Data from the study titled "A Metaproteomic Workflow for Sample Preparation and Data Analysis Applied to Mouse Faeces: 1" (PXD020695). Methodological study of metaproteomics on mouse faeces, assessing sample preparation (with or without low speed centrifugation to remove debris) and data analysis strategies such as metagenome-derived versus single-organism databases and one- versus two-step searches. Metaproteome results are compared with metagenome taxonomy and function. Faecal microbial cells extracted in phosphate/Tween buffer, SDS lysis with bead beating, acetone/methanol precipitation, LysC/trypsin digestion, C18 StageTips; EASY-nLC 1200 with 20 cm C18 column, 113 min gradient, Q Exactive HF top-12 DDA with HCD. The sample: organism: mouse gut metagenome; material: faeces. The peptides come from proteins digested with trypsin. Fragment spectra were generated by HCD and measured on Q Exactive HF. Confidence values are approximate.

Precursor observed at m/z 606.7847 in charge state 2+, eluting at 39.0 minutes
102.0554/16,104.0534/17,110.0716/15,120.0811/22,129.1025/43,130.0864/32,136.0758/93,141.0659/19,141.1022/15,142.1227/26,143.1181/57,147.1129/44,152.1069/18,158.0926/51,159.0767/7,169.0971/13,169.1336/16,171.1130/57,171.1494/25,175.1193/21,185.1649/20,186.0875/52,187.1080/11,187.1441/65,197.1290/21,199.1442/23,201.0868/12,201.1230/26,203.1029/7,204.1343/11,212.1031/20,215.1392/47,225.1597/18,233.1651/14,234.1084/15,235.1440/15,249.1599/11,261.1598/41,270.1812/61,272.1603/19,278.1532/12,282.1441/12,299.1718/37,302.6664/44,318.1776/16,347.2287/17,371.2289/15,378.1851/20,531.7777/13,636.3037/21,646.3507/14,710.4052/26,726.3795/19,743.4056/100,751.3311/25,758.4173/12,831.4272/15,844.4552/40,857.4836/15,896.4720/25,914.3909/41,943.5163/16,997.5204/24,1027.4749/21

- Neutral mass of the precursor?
  Applying (m/z − 1.00728) × 2 yields 1211.555 Da.

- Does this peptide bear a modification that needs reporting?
  No.

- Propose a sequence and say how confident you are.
  #1 NALYDTADAMK [0.99]

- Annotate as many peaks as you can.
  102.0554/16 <?>,104.0534/17 <Imm-M>,110.0716/15 <?>,120.0811/22 <?>,129.1025/43 <y1-H2O>,130.0864/32 <y1-NH3>,136.0758/93 <Imm-Y>,141.0659/19 <?>,141.1022/15 <?>,142.1227/26 <?>,143.1181/57 <?>,147.1129/44 <y1>,152.1069/18 <?>,158.0926/51 <a2>,159.0767/7 <?>,169.0971/13 <?>,169.1336/16 <?>,171.1130/57 <?>,171.1494/25 <?>,175.1193/21 <?>,185.1649/20 <?>,186.0875/52 <b2>,187.1080/11 <?>,187.1441/65 <?>,197.1290/21 <?>,199.1442/23 <?>,201.0868/12 <?>,201.1230/26 <?>,203.1029/7 <?>,204.1343/11 <?>,212.1031/20 <?>,215.1392/47 <?>,225.1597/18 <?>,233.1651/14 <?>,234.1084/15 <?>,235.1440/15 <?>,249.1599/11 <?>,261.1598/41 <?>,270.1812/61 <?>,272.1603/19 <?>,278.1532/12 <y2>,282.1441/12 <b3-NH3>,299.1718/37 <b3>,302.6664/44 <?>,318.1776/16 <?>,347.2287/17 <?>,371.2289/15 <?>,378.1851/20 <?>,531.7777/13 <?>,636.3037/21 <y6>,646.3507/14 <?>,710.4052/26 <?>,726.3795/19 <?>,743.4056/100 <?>,751.3311/25 <y7>,758.4173/12 <?>,831.4272/15 <?>,844.4552/40 <?>,857.4836/15 <?>,896.4720/25 <?>,914.3909/41 <y8>,943.5163/16 <?>,997.5204/24 <?>,1027.4749/21 <y9>

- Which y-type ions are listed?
  y1, y2, y6, y7, y8 and y9.

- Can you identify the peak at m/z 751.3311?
  What appears at m/z 751.3311 is y7, namely the last 7 residues (DTADAMK), charge 1+.